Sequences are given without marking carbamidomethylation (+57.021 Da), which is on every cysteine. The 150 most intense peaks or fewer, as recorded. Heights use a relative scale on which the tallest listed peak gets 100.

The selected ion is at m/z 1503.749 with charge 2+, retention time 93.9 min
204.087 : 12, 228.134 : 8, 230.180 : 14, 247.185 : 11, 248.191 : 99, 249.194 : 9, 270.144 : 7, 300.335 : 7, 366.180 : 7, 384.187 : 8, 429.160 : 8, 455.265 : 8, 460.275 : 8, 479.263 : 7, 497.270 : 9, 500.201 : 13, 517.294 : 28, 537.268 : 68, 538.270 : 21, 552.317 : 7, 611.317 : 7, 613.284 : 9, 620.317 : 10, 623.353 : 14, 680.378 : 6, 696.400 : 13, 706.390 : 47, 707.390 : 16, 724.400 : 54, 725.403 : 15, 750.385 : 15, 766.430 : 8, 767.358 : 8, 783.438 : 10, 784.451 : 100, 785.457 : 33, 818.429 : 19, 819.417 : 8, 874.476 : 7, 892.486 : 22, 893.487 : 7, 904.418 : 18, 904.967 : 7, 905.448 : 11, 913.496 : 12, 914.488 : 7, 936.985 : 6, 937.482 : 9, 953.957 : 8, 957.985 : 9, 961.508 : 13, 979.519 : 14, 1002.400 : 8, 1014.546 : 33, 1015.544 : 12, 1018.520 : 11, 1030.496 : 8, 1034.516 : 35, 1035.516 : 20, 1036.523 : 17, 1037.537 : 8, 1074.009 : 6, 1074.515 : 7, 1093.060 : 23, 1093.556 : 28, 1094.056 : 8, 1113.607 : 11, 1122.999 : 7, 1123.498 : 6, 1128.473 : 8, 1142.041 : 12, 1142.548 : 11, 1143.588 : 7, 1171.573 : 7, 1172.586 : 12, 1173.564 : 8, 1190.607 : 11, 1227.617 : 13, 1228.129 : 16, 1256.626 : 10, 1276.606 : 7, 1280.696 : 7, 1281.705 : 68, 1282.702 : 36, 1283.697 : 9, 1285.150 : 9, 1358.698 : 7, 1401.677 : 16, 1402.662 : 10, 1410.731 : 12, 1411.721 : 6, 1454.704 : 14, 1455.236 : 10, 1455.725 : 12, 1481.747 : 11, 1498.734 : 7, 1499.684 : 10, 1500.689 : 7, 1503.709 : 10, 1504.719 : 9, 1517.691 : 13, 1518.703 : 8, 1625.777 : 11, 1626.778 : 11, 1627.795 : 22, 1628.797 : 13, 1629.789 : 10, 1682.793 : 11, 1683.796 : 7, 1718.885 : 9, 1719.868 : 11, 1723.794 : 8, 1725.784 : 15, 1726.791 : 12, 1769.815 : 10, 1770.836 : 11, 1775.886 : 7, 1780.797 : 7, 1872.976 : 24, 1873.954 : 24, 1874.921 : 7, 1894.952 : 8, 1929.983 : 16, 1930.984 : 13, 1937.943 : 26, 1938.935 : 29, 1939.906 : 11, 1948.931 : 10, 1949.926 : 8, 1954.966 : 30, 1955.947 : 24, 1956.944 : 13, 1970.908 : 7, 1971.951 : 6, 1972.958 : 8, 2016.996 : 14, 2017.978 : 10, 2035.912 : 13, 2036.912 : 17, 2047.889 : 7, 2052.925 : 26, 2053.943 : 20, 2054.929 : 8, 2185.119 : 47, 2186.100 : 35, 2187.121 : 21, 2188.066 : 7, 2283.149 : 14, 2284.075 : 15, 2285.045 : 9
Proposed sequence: AGVLGGPATPASGPGPAS[+79.9663]AEPAVTEPGLGPDPK[+4.0251] (99%)
Share of listed intensity explained: 54% | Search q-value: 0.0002 | Protein: DNA methyltransferase 1-associated protein 1 (DMAP1, Q9NPF5) | Measured neutral mass: 3005.483 Da | Residues whose order the peaks leave open: A1-V3, L4-G6, P10-A11, P14-G15, P16-A17, S18-A19, P21-A22, P26-L28, P30-D31, P32-K33
Fragment annotation: 248.191 is y2 +PK[+4.0251], 460.275 is y4 +PD, 517.294 is y5 +G, 784.451 is y8 +PGL, 913.496 is y9 +E, 1014.546 is y10 +T, 1113.607 is y11 +V, 1281.705 is y13 +PA, 1410.731 is y14 +E, 1970.908 is y20, 1142.041 is y24++, 1276.606 is y27++ +PAT, 228.134 is b3 +AGV, 455.265 is b6 +LGG, 552.317 is b7 +P, 623.353 is b8 +A, 724.400 is b9 +T, 892.486 is b11 +PA, 979.519 is b12 +S, 1190.607 is b15 +GPG, 1358.698 is b17 +PA, 1725.784 is b20 +S[+79.9663]AE, 230.180 is y2-H2O, 766.430 is y8-H2O, 1718.885 is y18-H3PO4, 1775.886 is y19-H3PO4, 1872.976 is y20-H3PO4, 936.985 is y20-H3PO4++, 1929.983 is y21-H3PO4, 2016.996 is y22-H3PO4, 2185.119 is y24-H3PO4, 1093.060 is y24-H3PO4++, 1143.588 is y25-H3PO4++, 1227.617 is y27-H3PO4++, 706.390 is b9-H2O, 874.476 is b11-H2O, 961.508 is b12-H2O, 1018.520 is b13-H2O, 1172.586 is b15-H2O, 1627.795 is b20-H3PO4, 1894.952 is b23-H3PO4, 696.400 is a9, 270.144 is internal PAT, 537.268 is internal PGLGPD, 249.194 is y2 13C, 538.270 is internal PGLGPD 13C, 707.390 is b9-H2O 13C, 725.403 is b9 13C, 785.457 is y8 13C, 893.487 is b11 13C, 937.482 is y20-H3PO4++ 13C, 1015.544 is y10 13C, 1093.556 is y24-H3PO4++ 13C, 1094.056 is y24-H3PO4++ 13C2, 1142.548 is y24++ 13C, 1228.129 is y27-H3PO4++ 13C, 1282.702 is y13 13C, 1283.697 is y13 13C2, 1628.797 is b20-H3PO4 13C, 1629.789 is b20-H3PO4 13C2, 1726.791 is b20 13C, 1930.984 is y21-H3PO4 13C

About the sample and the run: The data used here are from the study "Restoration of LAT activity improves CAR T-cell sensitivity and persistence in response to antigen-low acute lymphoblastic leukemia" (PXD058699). The sample was prepared from Homo sapiens. SDS/TCEP lysis, SP3 digestion with Lys-C/trypsin, TiO2 then Fe-NTA phosphopeptide enrichment, high-pH C18 fractionation into 12 concatenated fractions; SILAC (light/medium/heavy) analysed on Q Exactive HF-X. Recorded for this sample: strain: Jurkat (CD22BBz CAR clone) co-incubated with NALM6; material: cells; time: 15 min co-incubation; extract: phosphopeptides (TiO2 and Fe-NTA enrichment); fraction: high pH fraction 11. Proteins were digested with trypsin. Instrument used: Q Exactive HF-X. Fragmentation used: HCD.